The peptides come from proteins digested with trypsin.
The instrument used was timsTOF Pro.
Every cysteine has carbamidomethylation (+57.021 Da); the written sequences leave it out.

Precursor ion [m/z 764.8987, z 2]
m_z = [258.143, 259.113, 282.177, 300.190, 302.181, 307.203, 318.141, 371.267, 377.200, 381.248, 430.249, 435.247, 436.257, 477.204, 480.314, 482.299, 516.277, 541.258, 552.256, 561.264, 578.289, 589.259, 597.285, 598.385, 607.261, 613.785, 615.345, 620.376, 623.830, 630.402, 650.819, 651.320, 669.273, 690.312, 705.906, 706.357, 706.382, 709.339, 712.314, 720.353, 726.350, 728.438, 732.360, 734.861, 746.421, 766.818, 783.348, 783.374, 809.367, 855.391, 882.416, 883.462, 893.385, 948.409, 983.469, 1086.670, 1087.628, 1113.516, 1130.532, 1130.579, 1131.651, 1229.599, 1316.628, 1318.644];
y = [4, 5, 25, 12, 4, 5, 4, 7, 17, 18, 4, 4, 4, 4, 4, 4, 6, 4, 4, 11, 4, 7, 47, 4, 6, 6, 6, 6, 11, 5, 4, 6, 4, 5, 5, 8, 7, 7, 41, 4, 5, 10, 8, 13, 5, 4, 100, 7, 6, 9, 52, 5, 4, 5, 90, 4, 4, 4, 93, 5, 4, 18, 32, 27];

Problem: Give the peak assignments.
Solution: y3+ 377.20, y5+ 597.29, y6+ 712.31, y7+ 783.35, y8+ 882.42, y9+ 983.47, y10+ 1130.53, y11+ 1229.60, y12+ 1316.63, b3+ 300.19, y2-H2O+ 258.14, y13-H2O++ 706.36, b3-H2O+ 282.18, b4-H2O+ 381.25

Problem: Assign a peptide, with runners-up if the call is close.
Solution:
* VISVFTVADGYTEK 0.99

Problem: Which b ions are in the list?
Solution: b3.